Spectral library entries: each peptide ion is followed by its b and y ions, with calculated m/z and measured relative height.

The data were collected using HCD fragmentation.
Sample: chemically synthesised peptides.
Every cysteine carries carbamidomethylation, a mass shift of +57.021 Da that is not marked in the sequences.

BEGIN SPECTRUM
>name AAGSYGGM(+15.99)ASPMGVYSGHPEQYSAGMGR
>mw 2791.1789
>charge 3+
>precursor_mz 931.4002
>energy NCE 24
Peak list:
143.081; 0.036 (b2)
175.119; 0.014 (y1)
200.103; 0.048 (b3)
287.135; 0.134 (b4)
450.198; 0.082 (b5)
491.239; 0.025 (y5)
616.777; 0.035 (y11(2+))
688.804; 0.081 (y13(2+))
711.277; 0.061 (b8)
770.336; 0.180 (y14(2+))
782.314; 0.057 (b9)
848.381; 0.108 (y16(2+))
849.356; 0.065 (b18(2+))
869.346; 0.071 (b10)
913.901; 0.037 (y17(2+))
962.427; 1.000 (y18(2+))
1005.943; 0.547 (y19(2+))
1041.462; 0.342 (y20(2+))
1095.489; 0.218 (y10)
1114.980; 0.129 (y21(2+))
1143.490; 0.267 (y22(2+))
1172.001; 0.774 (y23(2+))
1232.548; 0.051 (y11)
1253.529; 0.214 (b14)
1253.533; 0.214 (y24(2+))
1289.569; 0.026 (y12)
1325.560; 0.046 (y26(2+))
1539.665; 0.050 (y14)
1697.705; 0.028 (b18)
END SPECTRUM

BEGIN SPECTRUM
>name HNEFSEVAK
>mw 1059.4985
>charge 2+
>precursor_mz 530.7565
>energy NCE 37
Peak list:
147.113; 0.895 (y1)
218.150; 0.885 (y2)
252.109; 0.928 (b2)
308.130; 0.055 (b5(2+))
317.218; 0.337 (y3)
381.152; 0.338 (b3)
446.261; 0.103 (y4)
528.220; 0.367 (b4)
533.293; 0.169 (y5)
615.252; 0.238 (b5)
680.361; 0.164 (y6)
744.295; 1.000 (b6)
809.404; 0.164 (y7)
843.363; 0.312 (b7)
914.400; 0.057 (b8)
923.447; 0.352 (y8)
END SPECTRUM

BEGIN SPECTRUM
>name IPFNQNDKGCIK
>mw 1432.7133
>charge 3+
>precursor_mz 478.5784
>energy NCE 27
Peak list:
147.113; 0.036 (y1)
211.144; 0.028 (b2)
260.197; 0.010 (y2)
303.176; 0.013 (y5(2+))
360.689; 0.003 (y6(2+))
420.228; 0.004 (y3)
477.249; 0.059 (y4)
481.740; 0.017 (y8(2+))
538.761; 0.178 (y9(2+))
587.769; 0.013 (b10(2+))
605.344; 0.035 (y5)
612.296; 0.453 (y10(2+))
644.311; 0.004 (b11(2+))
660.822; 1.000 (y11(2+))
720.371; 0.016 (y6)
834.414; 0.025 (y7)
962.472; 0.016 (y8)
1076.515; 0.027 (y9)
1174.531; 0.009 (b10)
END SPECTRUM

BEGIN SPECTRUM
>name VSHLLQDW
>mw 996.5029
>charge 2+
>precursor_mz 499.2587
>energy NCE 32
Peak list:
187.108; 0.201 (b2)
205.097; 0.925 (y1)
275.671; 0.012 (b5(2+))
320.124; 0.693 (y2)
324.167; 1.000 (b3)
339.700; 0.019 (b6(2+))
397.214; 0.057 (b7(2+))
437.251; 0.898 (b4)
448.183; 0.023 (y3)
550.335; 0.566 (b5)
678.393; 0.305 (b6)
793.420; 0.493 (b7)
811.410; 0.015 (y6)
898.442; 0.028 (y7)
END SPECTRUM

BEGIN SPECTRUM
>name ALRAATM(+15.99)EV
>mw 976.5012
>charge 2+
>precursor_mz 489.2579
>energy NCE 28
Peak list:
118.086; 0.234 (y1)
185.128; 0.037 (b2)
247.129; 0.119 (y2)
292.679; 0.019 (b6(2+))
341.230; 0.114 (b3)
366.197; 0.279 (b7(2+))
394.164; 0.094 (y3)
412.267; 0.050 (b4)
430.718; 0.293 (b8(2+))
483.304; 0.338 (b5)
495.212; 0.049 (y4)
584.352; 0.479 (b6)
637.286; 0.007 (y6)
731.387; 1.000 (b7)
793.387; 0.090 (y7)
860.429; 0.730 (b8)
906.471; 0.010 (y8)
END SPECTRUM

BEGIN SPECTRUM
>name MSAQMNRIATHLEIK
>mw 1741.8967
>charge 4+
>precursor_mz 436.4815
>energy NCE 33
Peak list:
147.113; 0.799 (y1)
219.080; 0.137 (b2)
260.197; 0.747 (y2)
320.195; 0.151 (y5(2+))
370.719; 0.095 (y6(2+))
389.239; 0.241 (y3)
418.175; 0.032 (b4)
442.583; 0.045 (y11(3+))
485.270; 0.077 (y12(3+))
502.244; 0.035 (b9(2+))
502.324; 0.365 (y4)
508.949; 0.113 (y13(3+))
540.830; 0.047 (y9(2+))
639.382; 0.198 (y5)
663.372; 1.000 (y11(2+))
727.401; 0.735 (y12(2+))
740.430; 0.132 (y6)
762.919; 0.140 (y13(2+))
811.467; 0.119 (y7)
924.551; 0.041 (y8)
END SPECTRUM

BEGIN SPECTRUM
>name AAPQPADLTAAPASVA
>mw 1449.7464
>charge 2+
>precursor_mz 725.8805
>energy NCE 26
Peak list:
189.123; 0.175 (y2)
240.134; 0.058 (b3)
276.155; 0.072 (y3)
368.193; 0.139 (b4)
444.245; 0.854 (y5)
515.282; 0.247 (y6)
536.283; 0.030 (b6)
586.320; 0.037 (y7)
651.310; 0.043 (b7)
687.367; 0.042 (y8)
764.394; 0.131 (b8)
800.451; 0.028 (y9)
865.441; 0.405 (b9)
936.479; 0.280 (b10)
1007.516; 1.000 (b11)
1083.568; 0.087 (y12)
1175.605; 0.083 (b13)
1262.638; 0.149 (b14)
END SPECTRUM

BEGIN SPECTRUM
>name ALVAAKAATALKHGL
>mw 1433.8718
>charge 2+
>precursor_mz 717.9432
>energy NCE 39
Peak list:
132.102; 0.020 (y1)
185.128; 1.000 (b2)
189.123; 0.020 (y2)
284.197; 0.772 (b3)
326.182; 0.995 (y3)
355.234; 0.329 (b4)
426.271; 0.094 (b5)
454.277; 0.180 (y4)
505.311; 0.027 (y10(2+))
540.830; 0.020 (y11(2+))
554.366; 0.034 (b6)
567.361; 0.078 (y5)
576.348; 0.025 (y12(2+))
625.403; 0.123 (b7)
638.398; 0.067 (y6)
652.396; 0.019 (b14(2+))
696.440; 0.043 (b8)
739.446; 0.074 (y7)
797.488; 0.035 (b9)
810.483; 0.115 (y8)
868.525; 0.036 (b10)
881.520; 0.147 (y9)
1009.615; 0.100 (y10)
1080.652; 0.067 (y11)
1151.690; 0.092 (y12)
END SPECTRUM